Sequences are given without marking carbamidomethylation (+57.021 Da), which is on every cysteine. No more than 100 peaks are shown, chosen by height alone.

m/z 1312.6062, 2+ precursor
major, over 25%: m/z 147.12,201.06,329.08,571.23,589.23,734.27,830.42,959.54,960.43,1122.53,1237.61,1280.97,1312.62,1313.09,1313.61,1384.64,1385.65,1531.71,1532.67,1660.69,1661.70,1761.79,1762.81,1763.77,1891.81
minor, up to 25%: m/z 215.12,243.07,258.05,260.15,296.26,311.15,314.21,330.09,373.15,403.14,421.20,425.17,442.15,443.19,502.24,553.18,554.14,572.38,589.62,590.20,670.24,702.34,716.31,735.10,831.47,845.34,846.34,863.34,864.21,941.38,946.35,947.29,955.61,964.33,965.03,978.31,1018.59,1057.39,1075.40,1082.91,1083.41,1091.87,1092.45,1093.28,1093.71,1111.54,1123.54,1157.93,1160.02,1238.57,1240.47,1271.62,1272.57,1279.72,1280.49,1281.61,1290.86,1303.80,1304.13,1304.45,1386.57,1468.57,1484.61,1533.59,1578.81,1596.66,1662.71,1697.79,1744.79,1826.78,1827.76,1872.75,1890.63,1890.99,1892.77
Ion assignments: 147.12 (y1), 215.12 (a2), 243.07 (b2), 260.15 (y2), 296.26 (b3-H2O), 314.21 (b3), 373.15 (y3), 425.17 (b4-H2O), 443.19 (b4), 502.24 (y4), 553.18 (b5-H2O), 571.23 (b5), 572.38 (b5 M+1), 589.23 (y5), 702.34 (y6), 716.31 (b6-H2O), 734.27 (b6), 735.10 (b6 M+1), 830.42 (y7), 831.47 (y7 M+1), 845.34 (b7-H2O), 846.34 (b7-NH3), 863.34 (b7), 864.21 (b7 M+1), 946.35 (b8-H2O), 959.54 (y8), 964.33 (b8), 1075.40 (b9-H2O), 1093.28 (b9), 1122.53 (y9), 1123.54 (y9 M+1), 1237.61 (y10), 1238.57 (y10 M+1), 1240.47 (b10), 1303.80 (p-H2O++), 1384.64 (y11), 1385.65 (y11 M+1), 1484.61 (b12-H2O), 1531.71 (y12), 1532.67 (y12 M+1), 1660.69 (y13), 1661.70 (y13 M+1), 1744.79 (y14-NH3), 1761.79 (y14), 1762.81 (y14 M+1), 1890.63 (y15)
Matches:
* ELAEQYETEM[Oxidation]FDYEQLSELLK [very strong]
Molecular formula: C116H174N24O43S
Monoisotopic mass: 2623.1887 Da
Precursor error: +3.5 ppm
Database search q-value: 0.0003
Stretches of unproven order: E1-L2

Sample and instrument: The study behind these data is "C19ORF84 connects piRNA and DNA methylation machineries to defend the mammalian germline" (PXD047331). The sample analysed here came from Mus musculus. The study examines how the piRNA pathway directs DNA methylation of young transposons in the male mouse germline, identifying C19ORF84 as a partner of SPOCD1 that links it to the de novo methylation machinery. Immunoprecipitation-mass spectrometry of tagged germline proteins was used to define interactors; this run is an HA-tagged DNMT3L pull-down. Enzyme used for proteolysis: trypsin. Recorded with HCD fragmentation (instrument: Orbitrap Fusion Lumos). Expect fragment mass errors of up to 0.5 m/z.